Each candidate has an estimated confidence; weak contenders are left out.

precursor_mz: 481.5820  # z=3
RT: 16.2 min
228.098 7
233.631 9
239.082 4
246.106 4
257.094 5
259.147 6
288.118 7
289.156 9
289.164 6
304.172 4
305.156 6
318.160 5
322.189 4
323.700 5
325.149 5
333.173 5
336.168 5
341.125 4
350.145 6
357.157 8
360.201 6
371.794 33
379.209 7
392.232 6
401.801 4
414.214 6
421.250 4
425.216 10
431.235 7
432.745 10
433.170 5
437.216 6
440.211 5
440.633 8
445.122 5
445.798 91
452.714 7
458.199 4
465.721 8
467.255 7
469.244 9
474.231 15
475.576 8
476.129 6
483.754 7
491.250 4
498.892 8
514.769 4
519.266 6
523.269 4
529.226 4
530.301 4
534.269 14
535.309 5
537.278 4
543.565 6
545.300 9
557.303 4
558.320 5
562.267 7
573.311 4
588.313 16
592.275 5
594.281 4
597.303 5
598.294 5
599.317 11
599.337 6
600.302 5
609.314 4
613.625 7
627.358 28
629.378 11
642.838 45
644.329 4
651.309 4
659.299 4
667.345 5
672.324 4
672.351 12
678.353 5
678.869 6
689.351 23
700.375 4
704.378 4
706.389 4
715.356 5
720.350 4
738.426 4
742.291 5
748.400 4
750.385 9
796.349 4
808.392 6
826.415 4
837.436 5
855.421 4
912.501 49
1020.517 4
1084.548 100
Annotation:
289.164	y3 +GGR
360.201	y4 +A
431.235	y5 +A
530.301	y6 +V
627.358	y7 +P
392.232	y8²⁺ +R
912.501	y9 +E
1084.548	y11 +GD
599.317	y12²⁺ +L
642.838	y13²⁺ +S
678.353	y14²⁺ +A
246.106	b3 +SAS
414.214	y5-NH3
534.269	y11-NH3²⁺
228.098	b3-H2O
597.303	b13-H2O²⁺
475.576	parent-H2O³⁺
458.199	int GDER
Candidate: SASLGDERPVAAGGR - 0.99
PTMs: none; Formula: C58H99N21O22; Monoisotopic mass: 1441.7274 Da; Matched intensity: 34%; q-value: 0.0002; From protein: ATP phosphoribosyltransferase regulatory subunit (CCNA_03627, A0A0H3CDV1); Protein positions: 340-354; Protein's organism: Caulobacter vibrioides; Order not shown by the fragments: G5-D6, G13-R15

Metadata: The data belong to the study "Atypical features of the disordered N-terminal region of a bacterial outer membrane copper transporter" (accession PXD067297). Sampled organism(s): Caulobacter vibrioides NA1000. Proteins were cut into peptides with trypsin. Spectra were acquired on timsTOF Pro.